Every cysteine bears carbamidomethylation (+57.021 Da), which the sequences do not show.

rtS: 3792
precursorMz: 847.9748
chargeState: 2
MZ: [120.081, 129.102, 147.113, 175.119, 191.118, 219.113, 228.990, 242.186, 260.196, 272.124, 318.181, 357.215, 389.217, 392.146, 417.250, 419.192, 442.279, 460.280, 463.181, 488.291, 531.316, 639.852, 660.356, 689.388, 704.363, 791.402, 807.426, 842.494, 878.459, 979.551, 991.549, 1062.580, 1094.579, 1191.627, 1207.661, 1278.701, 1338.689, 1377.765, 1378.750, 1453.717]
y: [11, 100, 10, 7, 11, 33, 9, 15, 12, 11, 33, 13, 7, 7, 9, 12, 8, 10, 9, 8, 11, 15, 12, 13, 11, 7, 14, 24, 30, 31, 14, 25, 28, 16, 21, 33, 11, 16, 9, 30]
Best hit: AFVVALDHGLVMGPLR (near certain)
PTMs: none
Calculated monoisotopic mass: 1693.9338 Da
Mass error: +0.7 ppm
Cleavages seen: 9 of 15
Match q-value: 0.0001
Neutral mass: 1693.935 Da
Residues whose order the peaks leave open: A1-F2, G9-M12, G13-L15
Peak assignments:
175.12: y1
442.28: y4
842.49: y8
979.55: y9
1094.58: y10
1207.66: y11
1278.70: y12
639.85: y12 2+
1377.77: y13
689.39: y13 2+
219.11: b2
318.18: b3
417.25: b4
488.29: b5
191.12: a2
120.08: F immonium
Another precursor seems to contribute: LKDFEAIAFEAAELK, charge 2, m/z 847.95; its peaks: y1 147.11, b2 242.19, y2 260.20, b3 357.22, y4 460.28, y5 531.32, y6 660.36, b6 704.36, y7 807.43, y8 878.46, y9 991.55, y10 1062.58, y11 1191.63, y12 1338.69, y13 1453.72

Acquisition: Recorded for this sample: organism: Metallosphaera javensis; material: whole cells; treatment: none (host monoculture). Peptides were generated by digestion with trypsin. Precursors were fragmented using HCD; instrument: Orbitrap Exploris 480.